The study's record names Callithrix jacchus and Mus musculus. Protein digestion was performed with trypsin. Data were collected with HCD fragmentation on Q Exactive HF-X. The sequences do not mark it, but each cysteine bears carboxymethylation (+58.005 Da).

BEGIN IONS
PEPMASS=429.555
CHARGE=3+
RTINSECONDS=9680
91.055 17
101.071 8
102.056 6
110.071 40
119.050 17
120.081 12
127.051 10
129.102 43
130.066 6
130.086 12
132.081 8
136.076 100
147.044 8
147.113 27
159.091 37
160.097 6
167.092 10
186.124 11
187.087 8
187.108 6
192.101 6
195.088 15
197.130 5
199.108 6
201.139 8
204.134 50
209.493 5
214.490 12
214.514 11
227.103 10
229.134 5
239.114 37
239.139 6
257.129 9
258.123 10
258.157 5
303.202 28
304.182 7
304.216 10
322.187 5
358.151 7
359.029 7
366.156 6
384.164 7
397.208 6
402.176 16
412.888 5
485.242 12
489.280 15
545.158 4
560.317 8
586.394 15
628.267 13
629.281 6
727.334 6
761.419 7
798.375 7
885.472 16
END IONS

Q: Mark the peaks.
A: [(147.113, "y1 +K"), (204.134, "y2 +G"), (303.202, "y3 +V"), (489.280, "y4 +W"), (560.317, "y5 +A"), (885.472, "y8 +PEV"), (402.176, "b3 +YTH"), (628.267, "b5 +PE"), (727.334, "b6 +V"), (798.375, "b7 +A"), (129.102, "y1-18"), (130.086, "y1-17"), (186.124, "y2-18"), (187.108, "y2-17"), (384.164, "b3-18"), (199.108, "internal-PE-28"), (227.103, "internal-PE"), (239.114, "internal-TH"), (258.123, "internal-AW"), (397.208, "internal-PEVA"), (102.056, "imm E"), (110.071, "imm H"), (136.076, "imm Y"), (159.091, "imm W"), (160.097, "imm W M+1")]

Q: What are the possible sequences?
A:
1. YTHPEVAWVGK (confidence 99%)

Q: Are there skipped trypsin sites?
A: Zero.

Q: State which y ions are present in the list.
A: y1, y2, y3, y4, y5 and y8.

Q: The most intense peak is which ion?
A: The peak at m/z 136.076 is the ion imm Y, which here means the immonium ion of tyrosine.

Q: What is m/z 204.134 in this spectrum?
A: The peak at m/z 204.134 is y2: the last 2 residues (GK), charge 1+.